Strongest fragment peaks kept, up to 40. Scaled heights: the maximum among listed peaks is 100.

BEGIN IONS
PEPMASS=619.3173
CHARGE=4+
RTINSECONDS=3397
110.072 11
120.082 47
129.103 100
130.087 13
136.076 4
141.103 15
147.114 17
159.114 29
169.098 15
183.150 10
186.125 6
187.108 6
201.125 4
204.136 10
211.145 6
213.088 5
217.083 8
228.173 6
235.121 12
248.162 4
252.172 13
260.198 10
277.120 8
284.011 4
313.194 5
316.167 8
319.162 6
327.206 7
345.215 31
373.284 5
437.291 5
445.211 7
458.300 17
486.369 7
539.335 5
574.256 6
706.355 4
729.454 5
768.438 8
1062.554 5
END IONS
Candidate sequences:
#1 [Acetyl]-ALKGQFNFDHPDAFDNELILK, probability 90%
Mods: acetylation on the N-terminus
Chemical formula: C114H168N28O34
Explained intensity: 43%
Bonds covered: 5 of 20
Residues whose order the peaks leave open: A1-D15, N16-E17
Matched peaks: 110.072 = H immonium, 120.082 = F immonium, 129.103 = y1-H2O, 130.087 = y1-NH3, 147.114 = y1, 260.198 = y2, 373.284 = y3, 486.369 = y4, 729.454 = y6

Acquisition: Source species: Homo sapiens. For digestion, trypsin was used. Fragmentation method: HCD.